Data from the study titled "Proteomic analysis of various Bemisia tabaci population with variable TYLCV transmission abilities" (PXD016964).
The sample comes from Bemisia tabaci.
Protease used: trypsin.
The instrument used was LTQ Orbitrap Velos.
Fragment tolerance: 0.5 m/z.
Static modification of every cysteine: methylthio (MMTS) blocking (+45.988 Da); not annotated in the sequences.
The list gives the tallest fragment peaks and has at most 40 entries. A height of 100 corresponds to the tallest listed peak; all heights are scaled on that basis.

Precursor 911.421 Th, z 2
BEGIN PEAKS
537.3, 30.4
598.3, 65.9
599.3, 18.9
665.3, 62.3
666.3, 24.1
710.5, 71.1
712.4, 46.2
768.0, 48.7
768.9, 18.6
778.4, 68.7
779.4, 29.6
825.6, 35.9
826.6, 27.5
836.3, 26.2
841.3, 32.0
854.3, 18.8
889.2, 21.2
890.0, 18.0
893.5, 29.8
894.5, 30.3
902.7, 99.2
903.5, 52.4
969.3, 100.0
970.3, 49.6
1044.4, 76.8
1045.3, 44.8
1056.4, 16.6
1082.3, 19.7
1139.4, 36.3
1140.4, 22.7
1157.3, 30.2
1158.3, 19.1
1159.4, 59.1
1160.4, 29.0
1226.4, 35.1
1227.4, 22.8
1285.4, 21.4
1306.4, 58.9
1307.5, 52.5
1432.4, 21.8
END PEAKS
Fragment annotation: 537.3 [y4] | 665.3 [y5] | 666.3 [y5 iso1] | 710.5 [y11++] | 768.0 [y12++] | 778.4 [y6] | 779.4 [y6 iso1] | 825.6 [y13++] | 889.2 [b8-H2O] | 902.7 [precursor-H2O++] | 1044.4 [y8 or b9] | 1157.3 [b10] | 1158.3 [b10 iso1] | 1159.4 [y9] | 1160.4 [y9 iso1] | 1285.4 [b11] | 1306.4 [y10] | 1307.5 [y10 iso1]
Matches: {"TADDIFDEHLQNFTR": "99%"}
Chemical formula: C79H116N22O28
Matched intensity: 53%
Backbone bonds with an ion: 8 of 14
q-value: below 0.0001
Protein's organism: Bemisia tabaci
Measured neutral mass: 1820.827 Da
Residues whose order the peaks leave open: T1-A2, D7-H9, N12-R15